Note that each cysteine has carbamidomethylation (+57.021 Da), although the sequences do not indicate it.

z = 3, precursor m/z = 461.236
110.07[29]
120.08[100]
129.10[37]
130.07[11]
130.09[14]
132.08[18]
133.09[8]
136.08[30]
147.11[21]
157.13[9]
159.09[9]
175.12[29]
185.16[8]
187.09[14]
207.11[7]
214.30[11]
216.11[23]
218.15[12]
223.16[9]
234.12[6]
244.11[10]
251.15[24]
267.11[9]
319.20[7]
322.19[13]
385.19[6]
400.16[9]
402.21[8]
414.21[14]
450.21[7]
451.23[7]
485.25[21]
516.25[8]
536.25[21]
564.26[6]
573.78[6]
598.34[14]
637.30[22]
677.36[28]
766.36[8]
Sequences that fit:
* LHYALFTGCTAK (0.99)
Mods: only the fixed ones | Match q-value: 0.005 | Precursor neutral mass: 1380.686 Da | Peptide ends: one end was not made by the enzyme | Order not fixed by the main ion series: L1-H2, G8-C9
Fragment assignments: 120.08 imm(F), 129.10 y(1)-H2O, 136.08 imm(Y), 110.07 imm(H), 251.15 b(2), 637.30 y(6), 485.25 b(4), 536.25 y(5), 147.11 y(1), 414.21 b(3), 598.34 b(5), 130.09 y(1)-NH3, 218.15 y(2), 223.16 a(2), 766.36 y(7)-H2O, 319.20 y(3), 573.78 b(10)-H2O^2, 234.12 b(4)-H2O^2

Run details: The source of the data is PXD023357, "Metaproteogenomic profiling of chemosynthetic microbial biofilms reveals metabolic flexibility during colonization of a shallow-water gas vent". Sample details: organism: microbial mat metagenome (Epsilon- and Gammaproteobacteria); material: filamentous microbial biofilm; setting: shallow-water marine gas vent, about 3 m depth; extract: total protein, Laemmli buffer and urea, in-gel trypsin digest; method: label-free nanoLC-MS/MS, C18, Q Exactive HF, data-dependent acquisition. Proteolysis: trypsin.